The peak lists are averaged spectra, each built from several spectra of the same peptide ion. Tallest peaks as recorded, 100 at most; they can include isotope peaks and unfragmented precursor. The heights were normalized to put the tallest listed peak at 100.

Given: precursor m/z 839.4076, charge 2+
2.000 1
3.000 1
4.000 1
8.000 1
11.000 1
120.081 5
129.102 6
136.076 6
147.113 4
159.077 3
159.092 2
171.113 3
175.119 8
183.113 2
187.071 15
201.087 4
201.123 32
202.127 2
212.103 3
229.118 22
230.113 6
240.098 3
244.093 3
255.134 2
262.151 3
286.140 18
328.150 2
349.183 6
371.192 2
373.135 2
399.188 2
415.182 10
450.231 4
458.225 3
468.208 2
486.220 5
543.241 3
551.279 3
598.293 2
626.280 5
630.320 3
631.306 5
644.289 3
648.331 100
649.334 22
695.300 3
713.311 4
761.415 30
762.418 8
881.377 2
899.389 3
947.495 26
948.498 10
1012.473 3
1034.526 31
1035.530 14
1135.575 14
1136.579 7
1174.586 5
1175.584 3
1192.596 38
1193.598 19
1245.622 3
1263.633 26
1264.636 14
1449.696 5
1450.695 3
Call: DLGEAGTSWLPTTSSR (confidence 0.99)
Mods: none | Elemental formula: C71H112N20O27 | Monoisotopic mass: 1676.8006 Da | Bond coverage: 14 of 15 | Order taken from the database: D1-L2
Annotated peaks: 175.119: y1; 262.151: y2; 349.183: y3; 450.231: y4; 551.279: y5; 648.331: y6; 761.415: y7; 947.495: y8; 1034.526: y9; 1135.575: y10; 1192.596: y11; 1263.633: y12; 1449.696: y14; 229.118: b2; 286.140: b3; 415.182: b4; 486.220: b5; 543.241: b6; 644.289: b7; 630.320: y6-H2O; 631.306: y6-NH3; 1174.586: y11-H2O; 1245.622: y12-H2O; 468.208: b5-H2O; 626.280: b7-H2O; 713.311: b8-H2O; 899.389: b9-H2O; 1012.473: b10-H2O; 201.123: a2; 458.225: a5; 159.077: int GT; 171.113: int LG; 187.071: int GE; 201.087: int EA; 212.103: int AGT-H2O; 230.113: int AGT; 371.192: int LGEA; 159.092: immonium W; 202.127: a2 isotope; 649.334: y6 isotope; 762.418: y7 isotope; 948.498: y8 isotope; 1035.530: y9 isotope; 1136.579: y10 isotope; 1175.584: y11-H2O isotope; 1193.598: y11 isotope; 1264.636: y12 isotope; 1450.695: y14 isotope

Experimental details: The biological material was derived from Escherichia coli. Spectra were acquired by HCD fragmentation.